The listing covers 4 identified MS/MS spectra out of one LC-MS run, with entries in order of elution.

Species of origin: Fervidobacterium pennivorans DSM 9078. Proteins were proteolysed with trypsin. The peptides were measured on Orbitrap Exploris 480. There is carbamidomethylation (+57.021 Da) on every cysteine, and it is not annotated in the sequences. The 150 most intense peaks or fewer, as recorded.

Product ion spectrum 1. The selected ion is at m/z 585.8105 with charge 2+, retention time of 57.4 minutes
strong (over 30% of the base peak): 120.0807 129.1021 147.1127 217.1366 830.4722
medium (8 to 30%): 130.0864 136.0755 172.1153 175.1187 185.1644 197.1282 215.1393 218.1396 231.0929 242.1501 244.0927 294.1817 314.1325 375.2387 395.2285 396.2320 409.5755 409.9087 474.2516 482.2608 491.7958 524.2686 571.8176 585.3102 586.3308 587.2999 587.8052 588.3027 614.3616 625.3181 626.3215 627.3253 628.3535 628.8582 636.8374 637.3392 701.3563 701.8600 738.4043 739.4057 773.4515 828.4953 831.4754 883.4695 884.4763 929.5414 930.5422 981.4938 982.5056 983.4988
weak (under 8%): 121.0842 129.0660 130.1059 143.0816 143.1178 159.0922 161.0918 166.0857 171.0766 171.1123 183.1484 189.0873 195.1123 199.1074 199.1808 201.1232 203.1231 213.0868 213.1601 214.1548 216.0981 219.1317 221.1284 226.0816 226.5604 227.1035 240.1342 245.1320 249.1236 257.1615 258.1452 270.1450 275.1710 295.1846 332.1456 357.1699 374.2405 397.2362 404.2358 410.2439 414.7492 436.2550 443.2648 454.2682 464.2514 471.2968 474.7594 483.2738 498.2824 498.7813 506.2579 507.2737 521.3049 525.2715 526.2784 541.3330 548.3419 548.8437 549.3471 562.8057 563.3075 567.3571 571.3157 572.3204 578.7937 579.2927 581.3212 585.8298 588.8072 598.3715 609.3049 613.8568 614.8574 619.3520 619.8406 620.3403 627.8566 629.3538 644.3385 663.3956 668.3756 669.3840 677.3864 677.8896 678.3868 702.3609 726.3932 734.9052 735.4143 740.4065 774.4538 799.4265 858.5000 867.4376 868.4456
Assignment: STVSQFFVQK (prob. 90%)
Error: -1.4 ppm
Protein: Dephospho-CoA kinase (coaE, H9UDI6)
Order taken from the database: S1-T2, S4-Q5
Labelled peaks: 147.11 [y1], 275.17 [y2], 374.24 [y3], 521.30 [y4], 668.38 [y5], 883.47 [y7], 189.09 [b2], 129.10 [y1-H2O], 130.09 [y1-NH3], 257.16 [y2-H2O], 258.15 [y2-NH3], 171.08 [b2-H2O], 270.15 [b3-H2O], 161.09 [a2], 120.08 [Imm-F], 121.08 [Imm-F iso1], 130.11 [y1-H2O iso1], 669.38 [y5 iso1], 884.48 [y7 iso1]

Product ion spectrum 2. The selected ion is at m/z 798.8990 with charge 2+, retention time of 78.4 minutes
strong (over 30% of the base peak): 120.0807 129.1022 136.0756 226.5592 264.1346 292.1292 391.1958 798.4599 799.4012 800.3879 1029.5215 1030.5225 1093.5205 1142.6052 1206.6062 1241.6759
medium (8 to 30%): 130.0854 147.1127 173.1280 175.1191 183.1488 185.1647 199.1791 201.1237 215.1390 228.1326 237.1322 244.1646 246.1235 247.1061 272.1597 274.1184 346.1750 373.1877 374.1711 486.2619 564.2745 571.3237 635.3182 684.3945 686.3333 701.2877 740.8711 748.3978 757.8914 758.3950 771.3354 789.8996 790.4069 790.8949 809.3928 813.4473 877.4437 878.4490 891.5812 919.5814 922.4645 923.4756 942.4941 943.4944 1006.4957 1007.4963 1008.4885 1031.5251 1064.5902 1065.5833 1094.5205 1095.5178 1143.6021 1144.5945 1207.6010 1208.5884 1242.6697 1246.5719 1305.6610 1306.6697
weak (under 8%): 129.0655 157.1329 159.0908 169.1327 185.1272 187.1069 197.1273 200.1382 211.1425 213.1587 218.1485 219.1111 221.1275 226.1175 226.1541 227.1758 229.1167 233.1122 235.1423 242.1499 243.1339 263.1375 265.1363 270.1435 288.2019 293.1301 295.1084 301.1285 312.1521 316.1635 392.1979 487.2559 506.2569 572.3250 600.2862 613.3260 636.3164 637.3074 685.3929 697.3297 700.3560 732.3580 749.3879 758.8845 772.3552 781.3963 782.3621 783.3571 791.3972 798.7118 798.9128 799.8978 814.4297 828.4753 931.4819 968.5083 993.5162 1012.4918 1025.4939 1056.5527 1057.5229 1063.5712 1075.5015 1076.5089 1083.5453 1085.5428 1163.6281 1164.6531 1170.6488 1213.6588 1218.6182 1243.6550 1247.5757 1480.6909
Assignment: QYVLSEEIAEM[Oxidation]LR (prob. 99%)
Error: -1.9 ppm
Protein: Redox-sensing transcriptional repressor Rex (rex, H9UBT4)
Order taken from the database: Q1-Y2, E10-M11
Labelled peaks: 175.12 [y1], 288.20 [y2], 564.27 [y4], 635.32 [y5], 748.40 [y6], 877.44 [y7], 1006.50 [y8], 1093.52 [y9], 1206.61 [y10], 1305.66 [y11], 292.13 [b2], 391.20 [b3], 571.32 [y5-CH4SO], 813.45 [y7-CH4SO], 942.49 [y8-CH4SO], 1029.52 [y9-CH4SO], 1075.50 [y9-H2O], 1142.61 [y10-CH4SO], 1241.68 [y11-CH4SO], 274.12 [b2-H2O], 373.19 [b3-H2O], 374.17 [b3-NH3], 486.26 [b4-H2O], 487.26 [b4-NH3], 264.13 [a2], 789.90 [p-H2O 2+], 136.08 [Imm-Y], 265.14 [a2 iso1], 293.13 [b2 iso1], 392.20 [b3 iso1], 572.33 [y5-CH4SO iso1], 636.32 [y5 iso1], 790.41 [p-H2O 2+ iso1], 878.45 [y7 iso1], 943.49 [y8-CH4SO iso1], 1007.50 [y8 iso1], 1030.52 [y9-CH4SO iso1], 1031.53 [y9-CH4SO iso2], 1076.51 [y9-H2O iso1], 1094.52 [y9 iso1], 1095.52 [y9 iso2], 1143.60 [y10-CH4SO iso1], 1207.60 [y10 iso1], 1242.67 [y11-CH4SO iso1], 1306.67 [y11 iso1]

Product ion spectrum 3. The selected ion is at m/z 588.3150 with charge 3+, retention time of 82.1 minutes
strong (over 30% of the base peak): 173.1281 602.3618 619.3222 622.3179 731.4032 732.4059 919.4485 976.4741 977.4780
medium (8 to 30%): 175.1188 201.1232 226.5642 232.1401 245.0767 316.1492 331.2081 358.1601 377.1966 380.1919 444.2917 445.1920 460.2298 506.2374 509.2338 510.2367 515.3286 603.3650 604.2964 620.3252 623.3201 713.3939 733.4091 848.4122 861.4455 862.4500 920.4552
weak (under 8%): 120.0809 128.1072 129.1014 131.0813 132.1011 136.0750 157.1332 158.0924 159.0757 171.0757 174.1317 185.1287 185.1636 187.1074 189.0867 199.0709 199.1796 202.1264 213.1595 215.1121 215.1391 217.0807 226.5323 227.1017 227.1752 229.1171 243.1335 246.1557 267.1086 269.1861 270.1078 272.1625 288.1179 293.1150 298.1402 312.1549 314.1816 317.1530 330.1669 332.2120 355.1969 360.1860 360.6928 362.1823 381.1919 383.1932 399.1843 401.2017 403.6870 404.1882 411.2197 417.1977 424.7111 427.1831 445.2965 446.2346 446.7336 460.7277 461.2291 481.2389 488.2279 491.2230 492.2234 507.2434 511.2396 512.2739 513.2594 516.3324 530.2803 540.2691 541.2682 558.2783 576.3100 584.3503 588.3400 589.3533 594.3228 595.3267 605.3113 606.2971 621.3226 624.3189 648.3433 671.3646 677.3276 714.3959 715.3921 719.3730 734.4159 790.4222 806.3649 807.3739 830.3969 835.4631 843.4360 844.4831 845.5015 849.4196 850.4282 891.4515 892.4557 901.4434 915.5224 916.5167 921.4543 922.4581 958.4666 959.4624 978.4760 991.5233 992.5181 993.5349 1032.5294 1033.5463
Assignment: EIHEIPEAIESALVGR (prob. 99%)
Error: -1.7 ppm
Protein: Glutamine--fructose-6-phosphate aminotransferase [isomerizing] (glmS, H9UCB6)
Order taken from the database: E1-I2
Labelled peaks: 175.12 [y1], 232.14 [y2], 331.21 [y3], 444.29 [y4], 515.33 [y5], 602.36 [y6], 731.40 [y7], 844.48 [y8], 915.52 [y9], 243.13 [b2], 380.19 [b3], 509.23 [b4], 622.32 [b5], 719.37 [b6], 360.19 [b6 2+], 848.41 [b7], 424.71 [b7 2+], 919.45 [b8], 460.23 [b8 2+], 1032.53 [b9], 158.09 [y1-NH3], 215.11 [y2-NH3], 314.18 [y3-NH3], 584.35 [y6-H2O], 713.39 [y7-H2O], 362.18 [b3-H2O], 491.22 [b4-H2O], 830.40 [b7-H2O], 901.44 [b8-H2O], 215.14 [a2], 481.24 [a4], 594.32 [a5], 891.45 [a8], 131.08 [SA-CO internal], 157.13 [AI-CO internal], 159.08 [SA internal], 185.13 [AI internal], 185.16 [LV-CO internal], 189.09 [ES-CO internal], 199.07 [ES-H2O internal], 213.16 [LV internal], 217.08 [ES internal], 227.10 [PE internal], 267.11 [HE internal], 270.11 [ESA-H2O internal], 288.12 [ESA internal], 298.14 [PEA internal], 312.15 [IES-H2O internal], 330.17 [IES internal], 401.20 [AIES internal], 411.22 [IPEA internal], 540.27 [PEAIE internal], 332.21 [y3 iso1], 381.19 [b3 iso1], 445.30 [y4 iso1], 460.73 [b8 2+ iso1], 461.23 [b8 2+ iso2], 492.22 [b4-H2O iso1], 510.24 [b4 iso1], 511.24 [b4 iso2], 516.33 [y5 iso1], 541.27 [PEAIE internal iso1], 595.33 [a5 iso1], 603.37 [y6 iso1], 623.32 [b5 iso1], 624.32 [b5 iso2], 714.40 [y7-H2O iso1], 849.42 [b7 iso1], 850.43 [b7 iso2], 892.46 [a8 iso1], 920.46 [b8 iso1], 921.45 [b8 iso2], 922.46 [b8 iso3]
Likely interfering peptide: SLDELIEMAR [z=2] - 201.12 [b2], 246.16 [y2], 316.15 [b3], 377.20 [y3], 445.19 [b4], 506.24 [y4], 558.28 [b5], 619.32 [y5], 732.41 [y6], 861.45 [y7], 976.47 [y8]

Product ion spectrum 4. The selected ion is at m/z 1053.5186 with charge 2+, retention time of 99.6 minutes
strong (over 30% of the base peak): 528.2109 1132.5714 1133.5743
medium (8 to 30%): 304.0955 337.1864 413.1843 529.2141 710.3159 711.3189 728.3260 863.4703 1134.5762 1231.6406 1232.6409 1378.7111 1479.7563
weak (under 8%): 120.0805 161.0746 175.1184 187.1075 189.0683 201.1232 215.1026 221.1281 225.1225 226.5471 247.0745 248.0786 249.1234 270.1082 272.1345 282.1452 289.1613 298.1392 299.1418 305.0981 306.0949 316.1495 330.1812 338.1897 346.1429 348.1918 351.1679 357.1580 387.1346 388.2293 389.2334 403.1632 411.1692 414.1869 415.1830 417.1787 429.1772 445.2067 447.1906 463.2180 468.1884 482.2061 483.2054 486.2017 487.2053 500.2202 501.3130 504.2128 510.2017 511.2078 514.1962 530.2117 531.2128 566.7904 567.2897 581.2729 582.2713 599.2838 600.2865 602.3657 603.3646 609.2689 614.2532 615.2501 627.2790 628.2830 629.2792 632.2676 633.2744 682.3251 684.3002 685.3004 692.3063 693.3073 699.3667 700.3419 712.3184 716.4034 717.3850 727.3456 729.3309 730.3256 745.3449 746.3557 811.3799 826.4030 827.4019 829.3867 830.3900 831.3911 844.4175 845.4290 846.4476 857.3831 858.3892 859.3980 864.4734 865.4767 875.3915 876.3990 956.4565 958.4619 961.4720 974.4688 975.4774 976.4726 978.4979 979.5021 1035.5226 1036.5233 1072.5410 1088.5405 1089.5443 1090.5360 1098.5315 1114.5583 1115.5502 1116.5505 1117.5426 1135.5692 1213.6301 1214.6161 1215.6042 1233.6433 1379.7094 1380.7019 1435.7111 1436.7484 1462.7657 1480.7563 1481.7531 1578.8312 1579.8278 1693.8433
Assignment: [Gln->pyro-Glu]-QLGMDVTFVPGDFNTLVNR (prob. 99%)
Error: -1.2 ppm
Protein: ABC-type dipeptide transport system, periplasmic component (Ferpe_1837, H9UEE5)
Order taken from the database: Q1-L2
Labelled peaks: 175.12 [y1], 289.16 [y2], 388.23 [y3], 501.31 [y4], 602.37 [y5], 716.40 [y6], 863.47 [y7], 978.50 [y8], 1035.52 [y9], 1132.57 [y10], 566.79 [y10 2+], 1231.64 [y11], 1378.71 [y12], 1479.76 [y13], 1578.83 [y14], 1693.84 [y15], 225.12 [b2], 282.15 [b3], 413.18 [b4], 528.21 [b5], 627.28 [b6], 728.33 [b7], 875.39 [b8], 974.47 [b9], 272.13 [y2-NH3], 846.45 [y7-NH3], 961.47 [y8-NH3], 1114.56 [y10-H2O], 1115.55 [y10-NH3], 1213.63 [y11-H2O], 1214.62 [y11-NH3], 510.20 [b5-H2O], 609.27 [b6-H2O], 710.32 [b7-H2O], 857.38 [b8-H2O], 956.46 [b9-H2O], 599.28 [a6], 161.07 [GM-CO internal], 187.11 [DV-CO internal], 189.07 [GM internal], 201.12 [VT internal], 215.10 [DV internal], 221.13 [TF-CO internal], 247.07 [MD internal], 249.12 [TF internal], 270.11 [PGD internal], 298.14 [DVT-H2O internal], 304.10 [GMD internal], 316.15 [DVT internal], 330.18 [VTF-H2O internal], 346.14 [MDV internal], 348.19 [VTF internal], 403.16 [GMDV internal], 417.18 [LGMD internal], 447.19 [MDVT internal], 463.22 [DVTF internal], 632.27 [PGDFNT internal], 120.08 [Imm-F], 248.08 [MD internal iso1], 299.14 [DVT-H2O internal iso1], 305.10 [GMD internal iso1], 389.23 [y3 iso1], 414.19 [b4 iso1], 511.21 [b5-H2O iso1], 529.21 [b5 iso1], 567.29 [y10 2+ iso1], 600.29 [a6 iso1], 603.36 [y5 iso1], 628.28 [b6 iso1], 633.27 [PGDFNT internal iso1], 711.32 [b7-H2O iso1], 712.32 [b7-H2O iso2], 729.33 [b7 iso1], 858.39 [b8-H2O iso1], 859.40 [b8-H2O iso2], 864.47 [y7 iso1], 865.48 [y7 iso2], 876.40 [b8 iso1], 975.48 [b9 iso1], 976.47 [b9 iso2], 979.50 [y8 iso1], 1036.52 [y9 iso1], 1116.55 [y10-NH3 iso1], 1133.57 [y10 iso1], 1134.58 [y10 iso2], 1232.64 [y11 iso1], 1233.64 [y11 iso2], 1379.71 [y12 iso1], 1380.70 [y12 iso2], 1480.76 [y13 iso1], 1481.75 [y13 iso2], 1579.83 [y14 iso1]